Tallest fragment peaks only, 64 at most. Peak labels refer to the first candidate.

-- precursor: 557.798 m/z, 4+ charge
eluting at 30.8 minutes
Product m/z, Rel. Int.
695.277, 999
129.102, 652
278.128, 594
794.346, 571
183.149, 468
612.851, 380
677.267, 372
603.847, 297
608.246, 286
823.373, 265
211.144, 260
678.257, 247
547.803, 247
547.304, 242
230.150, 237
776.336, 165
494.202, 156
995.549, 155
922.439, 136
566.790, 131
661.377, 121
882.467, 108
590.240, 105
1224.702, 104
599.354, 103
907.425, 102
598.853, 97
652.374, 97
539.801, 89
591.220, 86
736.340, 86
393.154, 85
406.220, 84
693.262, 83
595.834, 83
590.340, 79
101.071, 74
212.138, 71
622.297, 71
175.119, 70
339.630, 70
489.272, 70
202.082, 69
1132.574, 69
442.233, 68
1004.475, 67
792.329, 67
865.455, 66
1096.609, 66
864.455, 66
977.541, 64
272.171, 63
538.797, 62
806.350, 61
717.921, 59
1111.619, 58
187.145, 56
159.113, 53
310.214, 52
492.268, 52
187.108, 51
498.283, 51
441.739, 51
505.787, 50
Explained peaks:
y3 +CRK	406.220
y5 +TD	622.297
y6 +N	736.340
y7 +S	823.373
y8 +V	922.439
y10 +PI	1132.574
y10^2+	566.790
b4	442.233
b8	882.467
b8^2+	441.739
b9^2+ +T	492.268
b10 +L	1096.609
y1-H2O	129.102
y7-NH3	806.350
b8-H2O	864.455
b8-NH3	865.455
b10-H2O^2+	539.801
Imm-Q	101.071
Matches:
#1 TPDKLQQATLPIVSNTDCRK | high
Modified residues: none; Elemental formula: C94H162N28O32S; Source protein: Chymotrypsinogen B (P00767); Residues: 151-170; Protein's organism: Bos taurus

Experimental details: Species of origin: Homo sapiens. Sample conditions: strain: HEK293T; material: cells, anti-FLAG immunoprecipitate (DVL3 gel band); genotype: FLAG-DVL3 overexpression; treatment: NEK2 co-expression; extract: TiO2 phosphopeptide enrichment. The protease here was trypsin. MS2 spectra: HCD, acquired on LTQ Orbitrap Elite.